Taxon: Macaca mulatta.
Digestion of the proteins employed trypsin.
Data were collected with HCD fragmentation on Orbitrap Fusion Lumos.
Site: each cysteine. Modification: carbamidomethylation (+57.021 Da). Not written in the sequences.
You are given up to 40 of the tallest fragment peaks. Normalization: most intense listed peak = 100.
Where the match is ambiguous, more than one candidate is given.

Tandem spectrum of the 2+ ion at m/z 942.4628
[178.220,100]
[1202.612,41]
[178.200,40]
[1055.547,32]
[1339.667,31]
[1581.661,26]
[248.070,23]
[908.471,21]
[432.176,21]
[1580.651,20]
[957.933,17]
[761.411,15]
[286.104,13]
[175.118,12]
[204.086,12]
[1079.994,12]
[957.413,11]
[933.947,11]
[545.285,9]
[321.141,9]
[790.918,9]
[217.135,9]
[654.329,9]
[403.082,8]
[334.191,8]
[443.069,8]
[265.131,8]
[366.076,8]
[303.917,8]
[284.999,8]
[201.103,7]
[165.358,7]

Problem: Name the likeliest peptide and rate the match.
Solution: TSDQIHFFFAKLNCR, very high

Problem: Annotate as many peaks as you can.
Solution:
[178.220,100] ?
[1202.612,41] y9
[178.200,40] ?
[1055.547,32] y8
[1339.667,31] y10
[1581.661,26] ?
[248.070,23] ?
[908.471,21] y7
[432.176,21] b4
[1580.651,20] ?
[957.933,17] ?
[761.411,15] y6
[286.104,13] b3-H2O
[175.118,12] y1
[204.086,12] ?
[1079.994,12] ?
[957.413,11] ?
[933.947,11] parent-NH3^2+
[545.285,9] internal IHFF
[321.141,9] ?
[790.918,9] y12^2+
[217.135,9] ?
[654.329,9] ?
[403.082,8] ?
[334.191,8] ?
[443.069,8] ?
[265.131,8] ?
[366.076,8] ?
[303.917,8] ?
[284.999,8] ?
[201.103,7] ?
[165.358,7] ?

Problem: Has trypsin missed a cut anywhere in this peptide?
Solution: 1 missed: after K11.

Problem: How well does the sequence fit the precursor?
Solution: The mass error is -2.0 ppm, as the calculated m/z is 942.4647.

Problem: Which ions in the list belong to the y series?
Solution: y1, y6, y7, y8, y9, y10 and y12.